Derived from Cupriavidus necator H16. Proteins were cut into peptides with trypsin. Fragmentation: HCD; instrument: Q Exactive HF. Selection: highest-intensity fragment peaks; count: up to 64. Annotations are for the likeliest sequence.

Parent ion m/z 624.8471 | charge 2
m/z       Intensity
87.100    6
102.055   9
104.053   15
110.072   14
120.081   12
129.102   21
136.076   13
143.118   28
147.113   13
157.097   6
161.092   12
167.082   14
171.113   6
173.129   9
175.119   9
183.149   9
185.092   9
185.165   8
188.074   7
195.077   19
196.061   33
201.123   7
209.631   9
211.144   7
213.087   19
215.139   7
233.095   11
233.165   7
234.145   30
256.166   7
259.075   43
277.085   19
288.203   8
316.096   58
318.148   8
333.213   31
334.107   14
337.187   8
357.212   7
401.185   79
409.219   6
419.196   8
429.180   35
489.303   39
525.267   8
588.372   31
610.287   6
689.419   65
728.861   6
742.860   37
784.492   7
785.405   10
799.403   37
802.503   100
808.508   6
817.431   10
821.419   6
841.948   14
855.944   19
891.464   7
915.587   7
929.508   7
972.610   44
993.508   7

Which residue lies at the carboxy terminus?
It is lysine (K).

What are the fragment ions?
147.113 y_1+ +K
234.145 y_2+ +S
333.213 y_3+ +V
489.303 y_5+ +GV
588.372 y_6+ +V
689.419 y_7+ +T
802.503 y_8+ +L
915.587 y_9+ +I
972.610 y_10+ +G
277.085 b_2+ +EM(ox)
334.107 b_3+ +G
129.102 y_1-H2O+
784.492 y_8-H2O+
213.087 b_2-CH4SO+
259.075 b_2-H2O+
316.096 b_3-H2O+
429.180 b_4-H2O+
799.403 b_8-H2O+
102.055 a_1+
143.118 internal GI-CO
157.097 internal VG
171.113 internal GI
173.129 internal TV-CO
201.123 internal TV
215.139 internal LT
256.166 internal VGV
318.148 internal M(ox)GI
357.212 internal TVGV
104.053 imm M

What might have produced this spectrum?
EM(ox)GILTVGVVSK
How sure: very high

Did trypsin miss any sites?
Zero missed sites.

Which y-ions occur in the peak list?
y1, y2, y3, y5, y6, y7, y8, y9 and y10.